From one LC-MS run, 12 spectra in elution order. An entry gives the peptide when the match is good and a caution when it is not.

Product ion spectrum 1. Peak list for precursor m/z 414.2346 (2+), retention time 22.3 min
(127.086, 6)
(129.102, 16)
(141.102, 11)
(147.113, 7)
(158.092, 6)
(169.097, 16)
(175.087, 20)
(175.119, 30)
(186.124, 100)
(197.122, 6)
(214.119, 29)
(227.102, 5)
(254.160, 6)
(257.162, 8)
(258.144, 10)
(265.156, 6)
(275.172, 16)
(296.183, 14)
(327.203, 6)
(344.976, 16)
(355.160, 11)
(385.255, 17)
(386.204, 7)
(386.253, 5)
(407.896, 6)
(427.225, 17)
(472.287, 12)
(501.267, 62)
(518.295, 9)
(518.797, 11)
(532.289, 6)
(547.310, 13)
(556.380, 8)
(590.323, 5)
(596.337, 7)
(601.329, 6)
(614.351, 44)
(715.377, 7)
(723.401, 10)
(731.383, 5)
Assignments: 147.113 is y1 +K, 275.172 is y2 +Q, 501.267 is y4 +PE, 614.351 is y5 +L, 214.119 is b2 +NV, 327.203 is b3 +L, 129.102 is y1-H2O, 257.162 is y2-H2O, 258.144 is y2-NH3, 386.204 is y3-H2O, 596.337 is y5-H2O, 186.124 is a2, 227.102 is internal PE, 355.160 is internal PEQ
Candidate: NVLPEQK
Assignment confidence: highly likely, 90%

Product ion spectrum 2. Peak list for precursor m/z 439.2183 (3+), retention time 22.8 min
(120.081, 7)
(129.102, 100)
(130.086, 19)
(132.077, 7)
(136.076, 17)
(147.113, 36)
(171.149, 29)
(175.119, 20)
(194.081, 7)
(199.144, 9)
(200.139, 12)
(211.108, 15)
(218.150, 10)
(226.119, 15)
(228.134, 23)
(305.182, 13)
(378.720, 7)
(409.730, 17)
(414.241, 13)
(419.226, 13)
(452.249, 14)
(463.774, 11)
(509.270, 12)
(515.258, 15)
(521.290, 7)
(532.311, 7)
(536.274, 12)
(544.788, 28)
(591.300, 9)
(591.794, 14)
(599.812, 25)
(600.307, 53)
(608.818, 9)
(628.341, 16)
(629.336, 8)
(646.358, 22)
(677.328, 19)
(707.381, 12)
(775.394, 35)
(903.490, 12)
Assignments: 175.119 is y1 +R, 515.258 is y4 +ENP, 628.341 is y5 +I, 378.720 is y6^2 +K, 414.241 is y7^2 +A, 463.774 is y8^2 +V, 521.290 is y9^2 +D
Candidate: NC(cam)DVAKIENPR
Assignment confidence: highly likely, 90%

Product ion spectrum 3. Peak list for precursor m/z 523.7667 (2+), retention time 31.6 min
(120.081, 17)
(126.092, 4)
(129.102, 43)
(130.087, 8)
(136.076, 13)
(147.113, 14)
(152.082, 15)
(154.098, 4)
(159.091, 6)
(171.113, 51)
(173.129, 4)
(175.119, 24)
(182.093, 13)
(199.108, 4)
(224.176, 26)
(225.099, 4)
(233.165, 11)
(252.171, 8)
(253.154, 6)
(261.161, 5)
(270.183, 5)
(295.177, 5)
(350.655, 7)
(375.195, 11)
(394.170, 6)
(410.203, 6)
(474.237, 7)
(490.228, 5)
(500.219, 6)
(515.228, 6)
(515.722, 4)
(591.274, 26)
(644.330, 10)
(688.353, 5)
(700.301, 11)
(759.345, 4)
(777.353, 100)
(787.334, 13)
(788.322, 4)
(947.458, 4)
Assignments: 175.119 is y1 +R, 375.195 is y3 +AE, 490.228 is y4 +D, 591.274 is y5 +T, 777.353 is y6 +W, 270.183 is b2 +(ac)-VK, 759.345 is y6-H2O, 252.171 is b2-H2O, 253.154 is b2-NH3, 159.091 is imm. W
Candidate: (ac)-VKWTDAER
Assignment confidence: more likely than not, 80%
Other possibilities: VK(ac)WTDAER (less likely, 15%)
The site of the modification is ambiguous.

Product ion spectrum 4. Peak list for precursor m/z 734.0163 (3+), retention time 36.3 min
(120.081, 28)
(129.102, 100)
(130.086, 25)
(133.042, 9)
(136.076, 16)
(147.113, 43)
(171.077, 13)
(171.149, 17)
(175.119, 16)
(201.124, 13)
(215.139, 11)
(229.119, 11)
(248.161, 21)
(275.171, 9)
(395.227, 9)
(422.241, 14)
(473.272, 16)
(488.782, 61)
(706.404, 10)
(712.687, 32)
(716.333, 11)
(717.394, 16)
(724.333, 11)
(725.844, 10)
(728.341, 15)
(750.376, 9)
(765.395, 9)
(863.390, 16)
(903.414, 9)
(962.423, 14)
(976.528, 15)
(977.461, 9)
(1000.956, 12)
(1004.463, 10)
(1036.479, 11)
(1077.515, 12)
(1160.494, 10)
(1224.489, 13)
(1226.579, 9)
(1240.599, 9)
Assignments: 147.113 is y1 +K, 248.161 is y2 +T, 395.227 is y3 +F, 488.782 is y8^2, 962.423 is b9, 129.102 is y1-H2O, 130.086 is y1-NH3, 120.081 is imm. F
Candidate: KAEGNFEADM(ox)NNRPLTFTK selected as M+1
Assignment confidence: more likely than not, 80%

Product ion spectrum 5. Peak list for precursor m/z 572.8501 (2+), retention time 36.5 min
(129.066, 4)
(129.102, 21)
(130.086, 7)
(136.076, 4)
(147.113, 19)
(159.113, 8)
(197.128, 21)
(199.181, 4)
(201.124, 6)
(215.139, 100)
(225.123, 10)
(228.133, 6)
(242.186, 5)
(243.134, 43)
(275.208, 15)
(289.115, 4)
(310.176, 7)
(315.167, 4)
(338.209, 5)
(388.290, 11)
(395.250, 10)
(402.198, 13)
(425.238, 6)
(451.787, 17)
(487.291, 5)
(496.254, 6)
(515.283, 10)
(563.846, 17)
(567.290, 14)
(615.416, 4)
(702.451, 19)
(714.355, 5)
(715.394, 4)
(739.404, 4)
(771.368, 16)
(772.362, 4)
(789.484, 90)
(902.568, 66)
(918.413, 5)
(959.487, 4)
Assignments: 147.113 is y1 +K, 275.208 is y2 +K, 388.290 is y3 +L, 615.416 is y5 +NI, 702.451 is y6 +S, 789.484 is y7 +S, 902.568 is y8 +I, 451.787 is y8^2, 243.134 is b2 +EI, 129.102 is y1-H2O, 130.086 is y1-NH3, 225.123 is b2-H2O, 338.209 is b3-H2O, 425.238 is b4-H2O, 739.404 is b7-H2O, 215.139 is a2, 563.846 is p-H2O^2, 201.124 is internal IS, 242.186 is internal LK, 289.115 is internal SSN, 315.167 is internal SNI, 402.198 is internal ISSN
Candidate: EIISSNILKK
Assignment confidence: almost certain, 99%
Likely also present: LNM(ox)GFATYGR/2 at m/z 573.27, with 228.133 is b2, 496.254 is y4, 567.290 is y5, 714.355 is y6, 918.413 is y8

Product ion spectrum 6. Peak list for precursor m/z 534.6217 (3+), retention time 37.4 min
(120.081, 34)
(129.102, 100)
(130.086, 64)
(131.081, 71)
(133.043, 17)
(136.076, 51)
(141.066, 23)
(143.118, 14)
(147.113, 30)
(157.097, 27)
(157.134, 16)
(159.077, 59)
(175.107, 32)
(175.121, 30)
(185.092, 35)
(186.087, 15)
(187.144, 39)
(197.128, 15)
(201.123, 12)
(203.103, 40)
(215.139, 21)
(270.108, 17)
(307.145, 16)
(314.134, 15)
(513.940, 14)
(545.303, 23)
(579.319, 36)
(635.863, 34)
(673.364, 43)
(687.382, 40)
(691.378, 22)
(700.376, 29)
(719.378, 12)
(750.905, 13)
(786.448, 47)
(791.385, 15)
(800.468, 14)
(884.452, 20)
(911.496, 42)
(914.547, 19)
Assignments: 175.121 is y1 +R, 545.303 is y4 +QIE, 673.364 is y5 +Q, 786.448 is y6 +I, 914.547 is y7 +K, 579.319 is y9^2 +NE, 635.863 is y10^2 +L, 700.376 is y11^2 +E, 750.905 is y12^2 +T, 203.103 is b2 +TT, 691.378 is y11-H2O^2, 185.092 is b2-H2O, 314.134 is b3-H2O, 911.496 is b8-H2O, 175.107 is a2
Candidate: TTELNEKIQQIER
Assignment confidence: almost certain, 99%

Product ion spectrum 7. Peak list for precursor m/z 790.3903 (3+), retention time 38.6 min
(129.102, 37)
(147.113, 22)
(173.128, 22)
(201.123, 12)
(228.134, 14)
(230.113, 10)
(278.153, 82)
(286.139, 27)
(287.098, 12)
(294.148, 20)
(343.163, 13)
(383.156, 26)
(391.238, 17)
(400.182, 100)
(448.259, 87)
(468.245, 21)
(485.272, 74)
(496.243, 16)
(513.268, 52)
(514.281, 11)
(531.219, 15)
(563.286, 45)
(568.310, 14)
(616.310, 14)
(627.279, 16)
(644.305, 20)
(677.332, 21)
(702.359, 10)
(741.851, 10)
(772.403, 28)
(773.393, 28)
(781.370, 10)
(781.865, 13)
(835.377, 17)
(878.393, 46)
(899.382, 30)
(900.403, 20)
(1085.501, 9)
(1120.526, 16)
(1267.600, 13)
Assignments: 147.113 is y1 +K, 294.148 is y2 +M(ox), 899.382 is y7, 201.123 is b2 +VT, 129.102 is y1-H2O, 835.377 is y7-CH4SO, 173.128 is a2
Candidate: VTQELNTAKDKLEPYTEDM(ox)K
Assignment confidence: about even, 60%

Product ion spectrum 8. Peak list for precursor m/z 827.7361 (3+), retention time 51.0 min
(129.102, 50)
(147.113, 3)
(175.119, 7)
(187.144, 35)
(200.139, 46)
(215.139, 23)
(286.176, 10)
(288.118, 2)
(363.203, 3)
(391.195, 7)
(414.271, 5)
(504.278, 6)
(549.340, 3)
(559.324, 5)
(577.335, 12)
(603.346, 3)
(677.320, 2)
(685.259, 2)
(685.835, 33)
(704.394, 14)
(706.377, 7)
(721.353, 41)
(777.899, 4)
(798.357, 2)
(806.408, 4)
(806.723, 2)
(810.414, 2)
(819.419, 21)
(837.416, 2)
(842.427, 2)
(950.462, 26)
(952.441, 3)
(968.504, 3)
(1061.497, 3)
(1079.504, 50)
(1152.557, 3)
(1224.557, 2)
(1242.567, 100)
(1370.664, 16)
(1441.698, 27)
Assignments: 147.113 is y1 +K, 968.504 is y9, 842.427 is y16^2, 288.118 is b3 +TAD, 685.259 is b6 +MEH, 798.357 is b7 +L, 129.102 is y1-H2O
Candidate: TADMEHLGIM(ox)GPMIHADVGDKVK
Assignment confidence: less likely, 35%
Other possibilities: TADMEHLGIMGPM(ox)IHADVGDKVK (less likely, 25%)
The site of the modification is ambiguous.
Likely also present: TIAKYEMDTVLSER/2 at m/z 828.42, with 175.119 is y1, 215.139 is b2, 286.176 is b3, 391.195 is y3, 414.271 is b4, 504.278 is y4, 577.335 is b5, 603.346 is y5, 704.394 is y6, 706.377 is b6, 819.419 is y7, 837.416 is b7, 950.462 is y8, 952.441 is b8, 1079.504 is y9, 1152.557 is b10, 1242.567 is y10, 1370.664 is y11, 1441.698 is y12

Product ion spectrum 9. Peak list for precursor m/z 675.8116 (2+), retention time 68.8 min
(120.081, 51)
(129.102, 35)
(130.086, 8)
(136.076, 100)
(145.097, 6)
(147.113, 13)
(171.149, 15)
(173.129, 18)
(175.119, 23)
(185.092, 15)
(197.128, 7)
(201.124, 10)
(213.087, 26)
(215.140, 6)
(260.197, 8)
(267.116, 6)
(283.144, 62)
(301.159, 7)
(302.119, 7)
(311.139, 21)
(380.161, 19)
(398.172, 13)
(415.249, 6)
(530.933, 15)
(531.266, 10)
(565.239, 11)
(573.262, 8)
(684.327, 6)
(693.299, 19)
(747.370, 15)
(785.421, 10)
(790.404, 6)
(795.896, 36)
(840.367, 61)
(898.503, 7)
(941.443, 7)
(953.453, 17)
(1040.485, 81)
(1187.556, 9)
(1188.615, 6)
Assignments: 175.119 is y1 +R, 565.239 is y4 +C(cam)TE, 693.299 is y5 +Q, 840.367 is y6 +F, 953.453 is y7 +I, 1040.485 is y8 +S, 1187.556 is y9 +F, 311.139 is b2 +YF, 398.172 is b3 +S, 380.161 is b3-H2O, 283.144 is a2, 173.129 is internal SI-CO, 201.124 is internal SI, 120.081 is imm. F, 136.076 is imm. Y
Candidate: YFSIFQC(cam)TER
Assignment confidence: almost certain, 99%

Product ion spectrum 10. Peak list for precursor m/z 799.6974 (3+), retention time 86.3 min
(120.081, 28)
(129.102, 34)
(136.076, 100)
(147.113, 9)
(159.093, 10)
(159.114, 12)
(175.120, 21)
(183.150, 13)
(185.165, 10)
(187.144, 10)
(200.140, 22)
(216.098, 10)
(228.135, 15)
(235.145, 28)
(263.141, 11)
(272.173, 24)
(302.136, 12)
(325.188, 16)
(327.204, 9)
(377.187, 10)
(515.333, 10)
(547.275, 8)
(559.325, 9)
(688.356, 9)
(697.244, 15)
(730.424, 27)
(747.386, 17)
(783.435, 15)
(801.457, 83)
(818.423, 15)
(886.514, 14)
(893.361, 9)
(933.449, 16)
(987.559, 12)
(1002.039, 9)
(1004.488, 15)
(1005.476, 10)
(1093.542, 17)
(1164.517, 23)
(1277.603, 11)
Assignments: 175.120 is y1 +R, 272.173 is y2 +P, 559.325 is y5 +SSL, 747.386 is y7 +GM, 818.423 is y8 +A, 933.449 is y9 +D, 1004.488 is y10 +A, 1164.517 is y11 +C(cam), 1277.603 is y12 +L, 697.244 is b5, 893.361 is b7 +PV, 228.135 is y4-NH3^2, 325.188 is internal PVQ, 327.204 is internal VQV, 120.081 is imm. F
Candidate: C(cam)QC(cam)FTPVQVLC(cam)ADAGMSSLPR
Assignment confidence: almost certain, 99%

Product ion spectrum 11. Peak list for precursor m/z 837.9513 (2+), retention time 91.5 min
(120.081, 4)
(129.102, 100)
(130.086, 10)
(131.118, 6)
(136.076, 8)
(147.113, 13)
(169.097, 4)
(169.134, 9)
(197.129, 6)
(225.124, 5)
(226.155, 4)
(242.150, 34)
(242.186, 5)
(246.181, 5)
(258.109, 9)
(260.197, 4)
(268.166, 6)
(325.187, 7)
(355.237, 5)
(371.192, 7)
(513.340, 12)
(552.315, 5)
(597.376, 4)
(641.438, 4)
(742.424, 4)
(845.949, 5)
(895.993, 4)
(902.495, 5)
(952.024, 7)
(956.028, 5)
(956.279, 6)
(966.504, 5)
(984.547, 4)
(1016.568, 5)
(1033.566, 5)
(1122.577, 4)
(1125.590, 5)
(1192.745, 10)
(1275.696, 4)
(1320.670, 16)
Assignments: 147.113 is y1 +K, 260.197 is y2 +L, 1122.577 is y10, 1320.670 is y12 +PT, 242.150 is b2 +IQ, 355.237 is b3 +L, 129.102 is y1-H2O, 130.086 is y1-NH3, 242.186 is y2-H2O, 225.124 is b2-NH3, 136.076 is imm. Y
Candidate: IQLPTGVDAYLEDLK
Assignment confidence: highly likely, 90%

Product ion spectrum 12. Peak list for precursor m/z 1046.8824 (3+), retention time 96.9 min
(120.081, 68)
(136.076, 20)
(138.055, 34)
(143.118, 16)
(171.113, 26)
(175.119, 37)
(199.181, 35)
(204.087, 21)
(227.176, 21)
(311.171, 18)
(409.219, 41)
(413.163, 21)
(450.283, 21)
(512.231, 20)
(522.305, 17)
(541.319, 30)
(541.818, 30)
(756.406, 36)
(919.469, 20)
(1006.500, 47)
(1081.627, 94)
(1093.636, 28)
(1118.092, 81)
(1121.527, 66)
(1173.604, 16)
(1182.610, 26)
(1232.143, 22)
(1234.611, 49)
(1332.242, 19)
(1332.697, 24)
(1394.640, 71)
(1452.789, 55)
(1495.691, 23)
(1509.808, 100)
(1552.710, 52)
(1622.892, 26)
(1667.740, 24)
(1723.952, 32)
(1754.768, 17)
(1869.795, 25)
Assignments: 175.119 is y1 +R, 450.283 is y3 +FK, 1093.636 is y9, 1452.789 is y12 +PFD, 1509.808 is y13 +G, 1622.892 is y14 +L, 1723.952 is y15 +T, 1118.092 is y20^2, 1182.610 is y21^2 +E, 1232.143 is y22^2 +V, 171.113 is b2 +VA, 1173.604 is y21-H2O^2, 143.118 is a2, 120.081 is imm. F
Candidate: VAFSASLVEPEGEVTLGPFDTNTTLIFKR
Assignment confidence: highly likely, 90%

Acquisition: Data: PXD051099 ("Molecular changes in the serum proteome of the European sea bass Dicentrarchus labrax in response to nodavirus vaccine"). The material is from Dicentrarchus labrax. Sample details: material: blood serum. Proteins were subjected to digestion with trypsin. Spectra were acquired on Orbitrap Exploris 480.